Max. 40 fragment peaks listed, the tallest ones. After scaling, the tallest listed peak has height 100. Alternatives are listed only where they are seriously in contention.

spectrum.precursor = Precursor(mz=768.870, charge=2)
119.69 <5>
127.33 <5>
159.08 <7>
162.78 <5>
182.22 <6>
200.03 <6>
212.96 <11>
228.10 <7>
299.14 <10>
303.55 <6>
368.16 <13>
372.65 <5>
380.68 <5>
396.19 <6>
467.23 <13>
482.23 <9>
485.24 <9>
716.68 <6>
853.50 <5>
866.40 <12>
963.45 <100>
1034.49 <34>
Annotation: 866.40 is y7+ | 963.45 is y8+ | 482.23 is y8++ | 1034.49 is y9+ | 159.08 is b2+ | 228.10 is b3-H2O+ | 299.14 is b4-H2O+ | 485.24 is b6-H2O+
Ranking:
1. SASASVAPPSSYQER (90%)
Formula: C64H101N19O25
Theoretical neutral mass: 1535.7216 Da
Specificity: one end was not made by the enzyme

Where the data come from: The sample was obtained from Bos taurus. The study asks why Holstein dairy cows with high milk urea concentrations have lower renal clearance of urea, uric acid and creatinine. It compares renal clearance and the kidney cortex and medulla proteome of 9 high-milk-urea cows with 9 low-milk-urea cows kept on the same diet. Experimental condition: strain: German Holstein; material: kidney cortex and medulla; medium: total mixed ration, 15% crude protein. The protein sample was treated with trypsin for digestion. The data come from Q Exactive HF.